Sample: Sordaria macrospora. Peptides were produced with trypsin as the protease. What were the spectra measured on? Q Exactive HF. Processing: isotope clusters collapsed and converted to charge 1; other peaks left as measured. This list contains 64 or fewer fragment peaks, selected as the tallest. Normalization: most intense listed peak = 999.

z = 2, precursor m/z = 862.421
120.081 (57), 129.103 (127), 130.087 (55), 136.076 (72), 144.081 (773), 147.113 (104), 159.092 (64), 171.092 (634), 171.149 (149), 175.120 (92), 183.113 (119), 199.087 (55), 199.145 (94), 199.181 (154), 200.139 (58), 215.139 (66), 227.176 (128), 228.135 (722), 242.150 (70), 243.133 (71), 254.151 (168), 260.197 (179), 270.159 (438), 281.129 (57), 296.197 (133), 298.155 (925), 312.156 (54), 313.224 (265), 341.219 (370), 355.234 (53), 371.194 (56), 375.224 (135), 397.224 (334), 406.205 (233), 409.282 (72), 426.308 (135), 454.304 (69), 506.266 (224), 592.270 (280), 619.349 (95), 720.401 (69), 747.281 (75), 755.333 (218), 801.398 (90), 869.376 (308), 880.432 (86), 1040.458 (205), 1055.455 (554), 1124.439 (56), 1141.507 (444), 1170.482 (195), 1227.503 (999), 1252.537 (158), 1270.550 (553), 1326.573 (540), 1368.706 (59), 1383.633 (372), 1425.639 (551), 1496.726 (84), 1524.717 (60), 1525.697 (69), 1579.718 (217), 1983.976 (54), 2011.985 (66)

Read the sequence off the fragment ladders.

The precursor has m/z 862.421 and charge 2+, which gives a neutral mass of 1722.827 Da.

y ladder as read from the C-terminus, with water plus a proton (19.018) as the base:
y1 147.113: +128.095 = K
y2 260.197: +113.084 = L/I
y3 375.224: +115.027 = D
y4 506.266: +131.042 = M
y5 619.349: +113.083 = L/I
y6 720.401: +101.052 = T
y7 880.432: +160.031 = C(+57.02)
y8 1040.458: +160.026 = C(+57.02)
y9 1141.507: +101.049 = T
y10 1270.550: +129.043 = E
y11 1383.633: +113.083 = L/I
y12 1496.726: +113.093 = L/I
Last y -> MH+ (whole peptide): 227.11 = a gap, perhaps L/I + N, or Q + V

b ladder as read from the N-terminus, with a proton (1.007) as the base:
b(n) 228.135: +227.128 = a gap, perhaps A + R, or L/I + N, or Q + V
b(n) 341.219: +113.084 = L/I
b(n) 454.304: +113.085 = L/I

Putting the steps together: {227.128}LLETC[Carbamidomethyl]C[Carbamidomethyl]TLMDLK. This is not a full sequence. L is written for L/I.

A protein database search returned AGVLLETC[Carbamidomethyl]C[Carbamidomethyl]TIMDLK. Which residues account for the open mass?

227.128 = AGV (calculated 227.127)
Peptide mass: 1722.835 Da (calculated).

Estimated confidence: 0.99
Identified fragments: b3 (228.135), y10 (1270.550), y9 (1141.507), y11 (1383.633), b4 (341.219), a4 (313.224), y4 (506.266), y8 (1040.458), y2 (260.197), y10-H2O (1252.537), y3 (375.224), a5 (426.308), y1-H2O (129.103), y1 (147.113), y5 (619.349), y7 (880.432), y12 (1496.726), b5 (454.304), y6 (720.401), a3 (200.139), y1-NH3 (130.087)